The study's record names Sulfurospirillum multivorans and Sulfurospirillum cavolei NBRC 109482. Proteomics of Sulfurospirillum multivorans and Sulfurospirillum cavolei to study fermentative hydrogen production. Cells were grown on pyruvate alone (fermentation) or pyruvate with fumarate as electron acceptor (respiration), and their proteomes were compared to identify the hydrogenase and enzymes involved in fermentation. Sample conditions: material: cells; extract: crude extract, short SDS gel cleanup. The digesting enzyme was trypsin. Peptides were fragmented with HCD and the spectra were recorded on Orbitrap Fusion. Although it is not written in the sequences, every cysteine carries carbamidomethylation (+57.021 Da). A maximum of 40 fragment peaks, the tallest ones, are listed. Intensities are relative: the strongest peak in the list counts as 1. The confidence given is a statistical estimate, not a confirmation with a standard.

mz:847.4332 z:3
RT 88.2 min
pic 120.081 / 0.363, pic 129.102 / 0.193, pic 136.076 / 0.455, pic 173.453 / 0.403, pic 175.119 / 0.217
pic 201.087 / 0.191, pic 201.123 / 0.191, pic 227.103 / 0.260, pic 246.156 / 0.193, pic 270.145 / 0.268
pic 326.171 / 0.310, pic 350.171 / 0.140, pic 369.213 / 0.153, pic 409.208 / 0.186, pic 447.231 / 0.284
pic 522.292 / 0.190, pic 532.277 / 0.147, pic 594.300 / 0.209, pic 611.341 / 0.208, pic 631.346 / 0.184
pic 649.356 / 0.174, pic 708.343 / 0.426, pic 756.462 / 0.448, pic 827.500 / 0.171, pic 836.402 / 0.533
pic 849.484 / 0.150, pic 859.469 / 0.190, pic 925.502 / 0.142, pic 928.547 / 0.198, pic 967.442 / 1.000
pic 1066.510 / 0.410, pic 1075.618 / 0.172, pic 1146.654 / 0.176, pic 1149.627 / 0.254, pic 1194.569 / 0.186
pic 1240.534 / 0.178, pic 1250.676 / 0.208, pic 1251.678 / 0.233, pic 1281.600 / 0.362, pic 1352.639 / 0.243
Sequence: LSSVYVPEVTLASQVMQNFSNAR, secure, 99%
Molecular formula: C111H178N30O36S
Calculated mass: 2539.2741 Da
Mass error: +1.5 ppm
Cleavages seen: 13 of 22
Protein: Signal transduction histidine-protein kinase (SMUL_2736, A0AA86AQQ3)
Precursor neutral mass: 2539.278 Da
Residues whose order the peaks leave open: L1-S2, S3-V6, P7-L11, S20-N21
Marked peaks:
pic 120.081 / 0.363 "immonium F", pic 129.102 / 0.193 "none", pic 136.076 / 0.455 "immonium Y", pic 173.453 / 0.403 "none", pic 175.119 / 0.217 "y1"
pic 201.087 / 0.191 "none", pic 201.123 / 0.191 "b2", pic 227.103 / 0.260 "internal-PE", pic 246.156 / 0.193 "y2", pic 270.145 / 0.268 "b3-18"
pic 326.171 / 0.310 "internal-VPE", pic 350.171 / 0.140 "internal-SVY", pic 369.213 / 0.153 "b4-18", pic 409.208 / 0.186 "none", pic 447.231 / 0.284 "y4"
pic 522.292 / 0.190 "none", pic 532.277 / 0.147 "b5-18", pic 594.300 / 0.209 "y5", pic 611.341 / 0.208 "internal-PEVTLA", pic 631.346 / 0.184 "b6-18"
pic 649.356 / 0.174 "b6", pic 708.343 / 0.426 "y6", pic 756.462 / 0.448 "none", pic 827.500 / 0.171 "none", pic 836.402 / 0.533 "y7"
pic 849.484 / 0.150 "none", pic 859.469 / 0.190 "none", pic 925.502 / 0.142 "none", pic 928.547 / 0.198 "none", pic 967.442 / 1.000 "y8"
pic 1066.510 / 0.410 "y9", pic 1075.618 / 0.172 "none", pic 1146.654 / 0.176 "none", pic 1149.627 / 0.254 "none", pic 1194.569 / 0.186 "y10"
pic 1240.534 / 0.178 "none", pic 1250.676 / 0.208 "none", pic 1251.678 / 0.233 "none", pic 1281.600 / 0.362 "y11", pic 1352.639 / 0.243 "y12"